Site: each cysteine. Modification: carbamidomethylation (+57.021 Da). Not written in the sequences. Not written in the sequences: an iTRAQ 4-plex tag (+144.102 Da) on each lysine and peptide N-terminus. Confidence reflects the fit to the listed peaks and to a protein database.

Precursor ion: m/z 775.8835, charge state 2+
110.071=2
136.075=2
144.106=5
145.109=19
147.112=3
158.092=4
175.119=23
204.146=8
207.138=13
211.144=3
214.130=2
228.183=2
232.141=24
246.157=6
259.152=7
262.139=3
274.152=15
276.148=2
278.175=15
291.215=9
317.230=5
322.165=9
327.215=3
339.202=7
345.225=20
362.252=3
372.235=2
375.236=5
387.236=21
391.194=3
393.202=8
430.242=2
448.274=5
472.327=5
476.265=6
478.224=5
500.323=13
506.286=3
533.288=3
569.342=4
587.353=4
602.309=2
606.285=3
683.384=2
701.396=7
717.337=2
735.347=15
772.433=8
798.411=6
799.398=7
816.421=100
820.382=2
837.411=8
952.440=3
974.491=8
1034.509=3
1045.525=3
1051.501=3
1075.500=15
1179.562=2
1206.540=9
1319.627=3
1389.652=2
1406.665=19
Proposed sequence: SLMGSDPLQSSER
Confidence in the match: 99%
Other possibilities: n/a
Chemical formula: C60[13C]3H107N18[15N]O24S
Bond coverage: 9 of 12
Taxon: Mus musculus
Order not fixed by the main ion series: S5-D6, P7-L8, S11-E12
Peak annotations:
- 816.421: y7
- 232.141: b1
- 175.119: y1
- 345.225: b2
- 145.109: intact tag
- 735.347: b6
- 1075.500: y10
- 1206.540: y11
- 204.146: a1
- 799.398: y7-NH3
- 339.202: internal PLQ
- 798.411: y7-H2O
- 476.265: b3
- 317.230: a2
- 478.224: y4
- 448.274: a3
- 158.092: y1-NH3
- 1319.627: y12
- 211.144: internal PL
- 533.288: b4
- 327.215: b2-H2O
- 606.285: y5
- 391.194: y3
- 717.337: b6-H2O
- 602.309: b5-H2O

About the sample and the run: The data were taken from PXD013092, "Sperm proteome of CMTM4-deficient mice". The sample is from Mus musculus. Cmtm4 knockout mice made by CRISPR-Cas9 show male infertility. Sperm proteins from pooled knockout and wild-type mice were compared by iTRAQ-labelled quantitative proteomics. Recorded for this sample: material: sperm; itraq mix: Cmtm4 knockout and wild type. Protease: trypsin. The mass spectrometer used for acquisition was Q Exactive.